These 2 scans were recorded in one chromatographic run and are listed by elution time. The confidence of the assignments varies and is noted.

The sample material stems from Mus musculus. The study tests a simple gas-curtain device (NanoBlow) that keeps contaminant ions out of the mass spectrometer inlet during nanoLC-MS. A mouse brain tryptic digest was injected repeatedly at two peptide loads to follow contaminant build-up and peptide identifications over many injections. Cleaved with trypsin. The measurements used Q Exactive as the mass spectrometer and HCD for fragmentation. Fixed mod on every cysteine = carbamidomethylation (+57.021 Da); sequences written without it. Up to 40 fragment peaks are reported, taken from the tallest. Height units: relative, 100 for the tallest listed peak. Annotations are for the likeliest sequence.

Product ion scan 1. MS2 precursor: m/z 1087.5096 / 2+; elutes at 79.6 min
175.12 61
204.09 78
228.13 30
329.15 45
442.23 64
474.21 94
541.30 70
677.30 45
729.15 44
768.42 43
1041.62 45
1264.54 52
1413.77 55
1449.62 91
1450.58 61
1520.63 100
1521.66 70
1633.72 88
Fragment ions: [(175.12, "y1 +R"), (677.30, "y5"), (1264.54, "y10"), (1449.62, "y12 +NA"), (1520.63, "y13 +A"), (1633.72, "y14 +L"), (329.15, "b4"), (442.23, "b5 +I"), (541.30, "b6 +V"), (474.21, "y3-H2O"), (228.13, "int. GGI")]
First choice: DVGGIVLANACGPCIGQW[Oxidation]DR
Reliability: doubtful

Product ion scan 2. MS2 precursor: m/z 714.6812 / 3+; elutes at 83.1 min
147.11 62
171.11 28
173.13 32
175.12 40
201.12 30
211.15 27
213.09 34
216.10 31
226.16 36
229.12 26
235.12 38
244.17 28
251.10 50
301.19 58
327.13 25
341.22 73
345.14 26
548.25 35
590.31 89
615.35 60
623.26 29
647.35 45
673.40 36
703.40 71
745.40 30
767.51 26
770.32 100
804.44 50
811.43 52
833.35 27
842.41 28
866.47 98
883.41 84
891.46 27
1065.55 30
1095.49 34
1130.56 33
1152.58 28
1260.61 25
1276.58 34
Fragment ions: [(147.11, "y1 +K"), (590.31, "y5"), (703.40, "y6 +L"), (866.47, "y7 +Y"), (1130.56, "y9 +TY"), (235.12, "b2 +PH"), (623.26, "b5 +LCD"), (770.32, "b6 +F"), (883.41, "b7 +I"), (1276.58, "b10 +ETY"), (1095.49, "b9-H2O"), (548.25, "b9-H2O++"), (173.13, "int. LS-CO"), (201.12, "int. LS"), (327.13, "int. YY"), (345.14, "int. SEQ")]
First choice: PHLCDFIETYYLSEQVK
Reliability: confident